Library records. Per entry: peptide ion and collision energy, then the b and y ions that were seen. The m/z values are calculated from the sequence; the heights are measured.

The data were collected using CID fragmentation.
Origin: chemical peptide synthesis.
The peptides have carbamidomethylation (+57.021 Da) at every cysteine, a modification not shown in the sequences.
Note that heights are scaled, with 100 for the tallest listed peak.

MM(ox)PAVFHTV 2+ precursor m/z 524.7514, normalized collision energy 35
add_peak(279.083, 29)(b(2)) add_peak(356.193, 3)(y(3))
add_peak(376.136, 2)(b(3)) add_peak(385.713, 10)(y(7)++)
add_peak(447.173, 3)(b(4)) add_peak(466.212, 13)(b(8)++)
add_peak(503.261, 13)(y(4)) add_peak(546.241, 8)(b(5))
add_peak(602.330, 5)(y(5)) add_peak(673.367, 2)(y(6))
add_peak(693.310, 3)(b(6)) add_peak(770.420, 100)(y(7))
add_peak(830.369, 2)(b(7)) add_peak(931.416, 2)(b(8))

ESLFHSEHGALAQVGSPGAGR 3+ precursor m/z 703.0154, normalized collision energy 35
add_peak(229.130, 1)(y(5)++) add_peak(301.156, 1)(y(7)++)
add_peak(330.166, 1)(b(3)) add_peak(360.199, 3)(y(4))
add_peak(414.720, 3)(y(9)++) add_peak(415.688, 2)(b(7)++)
add_peak(450.238, 1)(y(10)++) add_peak(457.252, 25)(y(5))
add_peak(477.234, 1)(b(4)) add_peak(484.217, 2)(b(8)++)
add_peak(506.780, 1)(y(11)++) add_peak(512.728, 2)(b(9)++)
add_peak(542.299, 2)(y(12)++) add_peak(544.284, 16)(y(6))
add_peak(548.246, 15)(b(10)++) add_peak(570.810, 3)(y(13)++)
add_peak(601.305, 100)(y(7)) add_peak(604.788, 27)(b(11)++)
add_peak(614.293, 6)(b(5)) add_peak(639.339, 9)(y(14)++)
add_peak(640.307, 26)(b(12)++) add_peak(747.376, 3)(y(16)++)
add_peak(753.870, 88)(b(14)++) add_peak(782.381, 20)(b(15)++)
add_peak(815.906, 8)(y(17)++) add_peak(825.897, 17)(b(16)++)
add_peak(828.432, 21)(y(9)) add_peak(830.368, 4)(b(7))
add_peak(874.424, 3)(b(17)++) add_peak(889.440, 5)(y(18)++)
add_peak(899.469, 13)(y(10)) add_peak(902.934, 2)(b(18)++)
add_peak(938.453, 4)(b(19)++) add_peak(945.982, 2)(y(19)++)
add_peak(966.964, 1)(b(20)++) add_peak(967.427, 4)(b(8))
add_peak(1012.553, 3)(y(11)) add_peak(1095.485, 3)(b(10))
add_peak(1208.569, 3)(b(11)) add_peak(1279.607, 3)(b(12))

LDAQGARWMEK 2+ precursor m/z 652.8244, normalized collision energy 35
add_peak(229.118, 3)(b(2)) add_peak(276.155, 3)(y(2))
add_peak(407.196, 2)(y(3)) add_peak(428.214, 1)(b(4))
add_peak(503.250, 3)(y(8)++) add_peak(538.769, 100)(y(9)++)
add_peak(579.772, 3)(b(10)++) add_peak(593.275, 4)(y(4))
add_peak(596.282, 6)(y(10)++) add_peak(712.374, 5)(b(7))
add_peak(749.376, 4)(y(5)) add_peak(820.413, 2)(y(6))
add_peak(877.435, 14)(y(7)) add_peak(898.453, 3)(b(8))
add_peak(1005.493, 2)(y(8)) add_peak(1029.493, 11)(b(9))
add_peak(1076.531, 2)(y(9)) add_peak(1158.536, 16)(b(10))

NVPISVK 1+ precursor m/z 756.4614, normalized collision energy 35
add_peak(311.171, 2)(b(3)) add_peak(333.213, 9)(y(3))
add_peak(424.255, 2)(b(4)) add_peak(511.287, 4)(b(5))
add_peak(543.350, 100)(y(5)) add_peak(610.356, 7)(b(6))
add_peak(642.419, 3)(y(6))

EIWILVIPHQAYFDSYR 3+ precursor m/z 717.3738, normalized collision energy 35
add_peak(243.134, 2)(b(2)) add_peak(425.214, 3)(y(3))
add_peak(429.213, 6)(b(3)) add_peak(525.238, 7)(y(8)++)
add_peak(540.241, 2)(y(4)) add_peak(542.297, 11)(b(4))
add_peak(593.767, 9)(y(9)++) add_peak(642.294, 61)(y(10)++)
add_peak(650.874, 2)(b(11)++) add_peak(655.381, 15)(b(5))
add_peak(687.310, 4)(y(5)) add_peak(698.836, 100)(y(11)++)
add_peak(732.406, 2)(b(12)++) add_peak(748.370, 61)(y(12)++)
add_peak(754.450, 11)(b(6)) add_peak(804.912, 80)(y(13)++)
add_peak(805.940, 20)(b(13)++) add_peak(850.373, 6)(y(6))
add_peak(861.454, 27)(y(14)++) add_peak(863.454, 2)(b(14)++)
add_peak(867.534, 9)(b(7)) add_peak(906.970, 2)(b(15)++)
add_peak(921.410, 2)(y(7)) add_peak(954.494, 45)(y(15)++)
add_peak(988.501, 1)(b(16)++) add_peak(1049.469, 1)(y(8))
add_peak(1283.580, 2)(y(10))

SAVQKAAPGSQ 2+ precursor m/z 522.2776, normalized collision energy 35
add_peak(258.145, 5)(b(3)) add_peak(386.203, 4)(b(4))
add_peak(388.183, 92)(y(4)) add_peak(393.709, 3)(y(8)++)
add_peak(405.727, 1)(b(9)++) add_peak(443.243, 21)(y(9)++)
add_peak(449.243, 3)(b(10)++) add_peak(459.220, 9)(y(5))
add_peak(478.762, 4)(y(10)++) add_peak(514.298, 23)(b(5))
add_peak(585.336, 8)(b(6)) add_peak(656.373, 100)(b(7))
add_peak(658.352, 9)(y(7)) add_peak(753.425, 1)(b(8))
add_peak(786.410, 11)(y(8)) add_peak(810.447, 1)(b(9))
add_peak(885.479, 2)(y(9)) add_peak(897.479, 6)(b(10))

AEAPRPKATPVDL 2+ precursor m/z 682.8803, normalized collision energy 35
add_peak(201.087, 3)(b(2)) add_peak(247.129, 3)(y(2))
add_peak(272.124, 4)(b(3)) add_peak(311.669, 2)(b(6)++)
add_peak(369.177, 1)(b(4)) add_peak(443.250, 24)(y(4))
add_peak(461.759, 2)(b(9)++) add_peak(510.285, 2)(b(10)++)
add_peak(525.278, 10)(b(5)) add_peak(544.298, 6)(y(5))
add_peak(547.322, 11)(y(10)++) add_peak(559.819, 27)(b(11)++)
add_peak(582.840, 100)(y(11)++) add_peak(615.335, 3)(y(6))
add_peak(617.333, 71)(b(12)++) add_peak(622.331, 2)(b(6))
add_peak(647.362, 4)(y(12)++) add_peak(750.426, 9)(b(7))
add_peak(821.463, 12)(b(8)) add_peak(840.483, 5)(y(8))
add_peak(922.510, 41)(b(9)) add_peak(1019.563, 2)(b(10))
add_peak(1093.636, 3)(y(10)) add_peak(1118.632, 11)(b(11))
add_peak(1164.674, 3)(y(11))

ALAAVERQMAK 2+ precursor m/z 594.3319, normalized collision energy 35
add_peak(185.128, 13)(b(2)) add_peak(218.150, 14)(y(2))
add_peak(256.166, 24)(b(3)) add_peak(317.179, 1)(y(5)++)
add_peak(327.203, 19)(b(4)) add_peak(349.190, 9)(y(3))
add_peak(356.211, 16)(b(7)++) add_peak(381.700, 7)(y(6)++)
add_peak(420.240, 8)(b(8)++) add_peak(426.271, 8)(b(5))
add_peak(431.234, 11)(y(7)++) add_peak(466.753, 49)(y(8)++)
add_peak(477.249, 8)(y(4)) add_peak(485.761, 7)(b(9)++)
add_peak(502.271, 94)(y(9)++) add_peak(521.279, 3)(b(10)++)
add_peak(555.314, 12)(b(6)) add_peak(558.813, 28)(y(10)++)
add_peak(633.350, 57)(y(5)) add_peak(711.415, 15)(b(7))
add_peak(762.393, 67)(y(6)) add_peak(839.473, 31)(b(8))
add_peak(861.461, 54)(y(7)) add_peak(932.498, 30)(y(8))
add_peak(970.514, 58)(b(9)) add_peak(1003.535, 43)(y(9))
add_peak(1041.551, 100)(b(10))

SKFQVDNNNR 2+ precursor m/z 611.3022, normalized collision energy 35
add_peak(175.119, 2)(y(1)) add_peak(216.134, 20)(b(2))
add_peak(363.203, 12)(b(3)) add_peak(403.205, 12)(y(3))
add_peak(410.203, 2)(b(7)++) add_peak(430.204, 6)(y(7)++)
add_peak(491.261, 15)(b(4)) add_peak(517.248, 50)(y(4))
add_peak(567.786, 12)(y(9)++) add_peak(590.330, 17)(b(5))
add_peak(632.275, 59)(y(5)) add_peak(705.357, 29)(b(6))
add_peak(731.343, 64)(y(6)) add_peak(819.400, 5)(b(7))
add_peak(859.402, 38)(y(7)) add_peak(1006.470, 100)(y(8))
add_peak(1047.485, 2)(b(9))

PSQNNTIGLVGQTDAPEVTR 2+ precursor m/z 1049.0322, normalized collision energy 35
add_peak(375.235, 4)(y(3)) add_peak(427.194, 5)(b(4))
add_peak(537.265, 2)(y(10)++) add_peak(541.237, 8)(b(5))
add_peak(601.330, 33)(y(5)) add_peak(642.284, 3)(b(6))
add_peak(643.341, 1)(y(12)++) add_peak(671.852, 4)(y(13)++)
add_peak(672.367, 58)(y(6)) add_peak(728.394, 2)(y(14)++)
add_peak(755.368, 12)(b(7)) add_peak(787.394, 14)(y(7))
add_peak(812.390, 3)(b(8)) add_peak(835.939, 2)(y(16)++)
add_peak(888.442, 26)(y(8)) add_peak(892.961, 7)(y(17)++)
add_peak(925.474, 10)(b(9)) add_peak(956.990, 8)(y(18)++)
add_peak(1000.506, 6)(y(19)++) add_peak(1016.501, 16)(y(9))
add_peak(1024.542, 28)(b(10)) add_peak(1073.522, 100)(y(10))
add_peak(1081.564, 3)(b(11)) add_peak(1172.591, 46)(y(11))
add_peak(1209.622, 8)(b(12)) add_peak(1285.675, 13)(y(12))
add_peak(1310.670, 4)(b(13)) add_peak(1342.696, 92)(y(13))
add_peak(1425.697, 28)(b(14)) add_peak(1455.780, 20)(y(14))
add_peak(1496.734, 11)(b(15)) add_peak(1556.828, 11)(y(15))
add_peak(1670.871, 3)(y(16)) add_peak(1722.829, 2)(b(17))
add_peak(1784.914, 2)(y(17)) add_peak(1821.898, 2)(b(18))
add_peak(1922.945, 2)(b(19))

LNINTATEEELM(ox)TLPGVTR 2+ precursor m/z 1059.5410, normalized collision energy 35
add_peak(432.257, 2)(y(4)) add_peak(529.309, 100)(y(5))
add_peak(556.309, 1)(b(5)) add_peak(627.346, 3)(b(6))
add_peak(642.393, 12)(y(6)) add_peak(743.441, 16)(y(7))
add_peak(857.436, 4)(b(8)) add_peak(890.476, 13)(y(8))
add_peak(945.977, 2)(y(17)++) add_peak(986.479, 5)(b(9))
add_peak(1002.999, 8)(y(18)++) add_peak(1003.560, 12)(y(9))
add_peak(1115.521, 5)(b(10)) add_peak(1132.603, 7)(y(10))
add_peak(1228.606, 6)(b(11)) add_peak(1261.646, 12)(y(11))
add_peak(1375.641, 7)(b(12)) add_peak(1390.688, 6)(y(12))
add_peak(1476.689, 8)(b(13)) add_peak(1491.736, 12)(y(13))
add_peak(1562.773, 5)(y(14)) add_peak(1589.773, 40)(b(14))
add_peak(1663.821, 3)(y(15)) add_peak(1777.864, 2)(y(16))
add_peak(1842.915, 7)(b(17)) add_peak(1943.963, 2)(b(18))

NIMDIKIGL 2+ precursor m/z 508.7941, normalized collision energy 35
add_peak(189.123, 1)(y(2)) add_peak(228.134, 28)(b(2))
add_peak(302.207, 2)(y(3)) add_peak(359.175, 9)(b(3))
add_peak(395.231, 3)(y(7)++) add_peak(430.302, 10)(y(4))
add_peak(443.247, 5)(b(8)++) add_peak(451.773, 13)(y(8)++)
add_peak(474.202, 5)(b(4)) add_peak(543.386, 7)(y(5))
add_peak(587.286, 5)(b(5)) add_peak(658.413, 24)(y(6))
add_peak(715.381, 1)(b(6)) add_peak(789.454, 100)(y(7))
add_peak(828.465, 3)(b(7)) add_peak(885.486, 1)(b(8))

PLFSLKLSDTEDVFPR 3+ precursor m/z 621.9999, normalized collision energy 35
add_peak(211.144, 9)(b(2)) add_peak(272.172, 5)(y(2))
add_peak(358.213, 3)(b(3)) add_peak(419.240, 18)(y(3))
add_peak(443.773, 1)(b(8)++) add_peak(445.245, 2)(b(4))
add_peak(501.287, 6)(b(9)++) add_peak(518.309, 15)(y(4))
add_peak(551.811, 3)(b(10)++) add_peak(558.329, 4)(b(5))
add_peak(589.788, 4)(y(10)++) add_peak(616.332, 1)(b(11)++)
add_peak(633.336, 20)(y(5)) add_peak(653.836, 7)(y(11)++)
add_peak(673.846, 20)(b(12)++) add_peak(686.424, 3)(b(6))
add_peak(710.378, 6)(y(12)++) add_peak(723.380, 5)(b(13)++)
add_peak(753.894, 21)(y(13)++) add_peak(762.378, 7)(y(6))
add_peak(796.914, 2)(b(14)++) add_peak(799.508, 2)(b(7))
add_peak(827.428, 100)(y(14)++) add_peak(863.426, 8)(y(7))
add_peak(883.970, 17)(y(15)++) add_peak(886.540, 2)(b(8))
add_peak(978.453, 3)(y(8)) add_peak(1001.567, 2)(b(9))
add_peak(1065.485, 6)(y(9)) add_peak(1102.614, 2)(b(10))
add_peak(1178.569, 3)(y(10))